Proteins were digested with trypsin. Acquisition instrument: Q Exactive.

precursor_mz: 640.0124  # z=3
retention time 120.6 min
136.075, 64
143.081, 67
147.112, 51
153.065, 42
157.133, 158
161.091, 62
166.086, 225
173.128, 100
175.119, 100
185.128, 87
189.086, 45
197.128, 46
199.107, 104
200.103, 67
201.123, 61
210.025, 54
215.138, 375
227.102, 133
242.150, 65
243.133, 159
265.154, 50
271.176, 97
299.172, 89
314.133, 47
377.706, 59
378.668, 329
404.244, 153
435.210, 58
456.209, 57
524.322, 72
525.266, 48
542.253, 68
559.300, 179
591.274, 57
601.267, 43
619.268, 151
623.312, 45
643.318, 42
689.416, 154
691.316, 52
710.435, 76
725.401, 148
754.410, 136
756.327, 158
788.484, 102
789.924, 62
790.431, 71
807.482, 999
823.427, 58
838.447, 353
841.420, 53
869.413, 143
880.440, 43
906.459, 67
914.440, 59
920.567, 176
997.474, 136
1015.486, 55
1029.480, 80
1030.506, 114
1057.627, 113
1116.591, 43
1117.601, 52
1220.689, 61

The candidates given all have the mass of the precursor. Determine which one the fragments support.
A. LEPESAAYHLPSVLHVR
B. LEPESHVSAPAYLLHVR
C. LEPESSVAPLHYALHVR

A (LEPESAAYHLPSVLHVR). For the b and y ions, the match counts are 11 for A, 6 for B and 6 for C.

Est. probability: 0.99
Explained peaks: {"175.12": "y1", "710.44": "y6", "807.48": "y7", "404.24": "y7²⁺", "920.57": "y8", "1057.63": "y9", "1220.69": "y10", "725.40": "y13²⁺", "789.92": "y14²⁺", "838.45": "y15²⁺", "559.30": "y15³⁺", "243.13": "b2", "215.14": "a2", "143.08": "internal-AA", "199.11": "internal-EP-CO", "227.10": "internal-EP", "314.13": "internal-PES", "456.21": "internal-PESAA", "619.27": "internal-PESAAY", "136.08": "Y immonium", "790.43": "y14²⁺ isotope"}